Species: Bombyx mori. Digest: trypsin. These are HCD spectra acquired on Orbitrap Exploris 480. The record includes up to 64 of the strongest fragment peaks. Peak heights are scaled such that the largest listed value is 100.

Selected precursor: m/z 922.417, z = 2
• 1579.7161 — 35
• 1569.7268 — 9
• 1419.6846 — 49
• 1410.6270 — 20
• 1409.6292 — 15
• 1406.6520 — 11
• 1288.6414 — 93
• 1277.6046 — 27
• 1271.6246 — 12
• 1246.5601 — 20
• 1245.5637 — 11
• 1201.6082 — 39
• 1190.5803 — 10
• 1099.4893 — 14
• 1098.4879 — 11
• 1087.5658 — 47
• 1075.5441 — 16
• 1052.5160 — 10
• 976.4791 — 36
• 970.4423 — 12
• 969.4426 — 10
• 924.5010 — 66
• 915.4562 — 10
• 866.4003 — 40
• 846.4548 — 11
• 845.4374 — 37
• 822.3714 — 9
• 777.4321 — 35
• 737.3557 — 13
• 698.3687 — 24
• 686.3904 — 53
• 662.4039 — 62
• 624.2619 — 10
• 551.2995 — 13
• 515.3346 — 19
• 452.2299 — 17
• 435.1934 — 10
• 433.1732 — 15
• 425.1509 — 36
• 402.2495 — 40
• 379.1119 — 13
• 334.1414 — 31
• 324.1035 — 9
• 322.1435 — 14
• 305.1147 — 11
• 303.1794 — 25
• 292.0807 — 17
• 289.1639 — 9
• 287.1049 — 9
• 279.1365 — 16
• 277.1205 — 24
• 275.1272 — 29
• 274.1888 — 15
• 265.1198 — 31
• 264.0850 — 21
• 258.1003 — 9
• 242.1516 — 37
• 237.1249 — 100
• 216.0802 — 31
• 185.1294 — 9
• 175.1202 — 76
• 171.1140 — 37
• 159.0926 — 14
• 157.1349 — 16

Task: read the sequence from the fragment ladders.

Taking the precursor at m/z 922.417 with its charge of 2+, we get a neutral mass of 1842.819 Da.

y series | from C-terminus | start H2O + H+ (19.018):
y1 175.1202: +156.1024 = R
y2 303.1794: +128.0592 = Q
y3 402.2495: +99.0701 = V
y4 515.3346: +113.0851 = L/I
y5 662.4039: +147.0693 = F
y6 777.4321: +115.0282 = D
y7 924.5010: +147.0689 = F
y8 1087.5658: +163.0648 = Y
y9 1201.6082: +114.0424 = N
y10 1288.6414: +87.0332 = S
y11 1419.6846: +131.0432 = M
y12 1579.7161: +160.0315 = C(+57.02)
From the last y ion up to MH+: 264.11 = perhaps T + Y (order unknown)

Reading from the N-terminal end, the b series starts at a proton (1.007):
b2 265.1198: +264.1125 = perhaps T + Y (order unknown)
b3 425.1509: +160.0311 = C(+57.02)

Sequence with mass gaps: [gap 264.1125]C(cam)MSNYFDFLVQR. L is written for L/I.

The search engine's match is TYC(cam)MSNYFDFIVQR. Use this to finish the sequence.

264.1125: TY, 264.111 by calculation
Whole peptide: calculated 1842.807 Da, measured 1842.819.

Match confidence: 99%
Peak labels:
* 237.1249 = a2
* 1288.6414 = y10
* 175.1202 = y1
* 924.5010 = y7
* 662.4039 = y5
* 1419.6846 = y11
* 1087.5658 = y8
* 402.2495 = y3
* 1201.6082 = y9
* 425.1509 = b3
* 777.4321 = y6
* 1579.7161 = y12
* 265.1198 = b2
* 303.1794 = y2
* 264.0850 = C(cam)M-CO internal
* 515.3346 = y4
* 292.0807 = C(cam)M internal
* 379.1119 = C(cam)MS internal
* 1271.6246 = y10-NH3
* 324.1035 = YC(cam) internal
Probably mixed in: HHWYLEPSM(ox)YESDVMFFVYNR/3 at m/z 922.75, with b2 275.1272, y2 289.1639, y3 452.2299, y4 551.2995, y5 698.3687, b5 737.3557, y6 845.4374, b6 866.4003, y7 976.4791, y8 1075.5441, y9 1190.5803, y10 1277.6046, y11 1406.6520, y12 1569.7268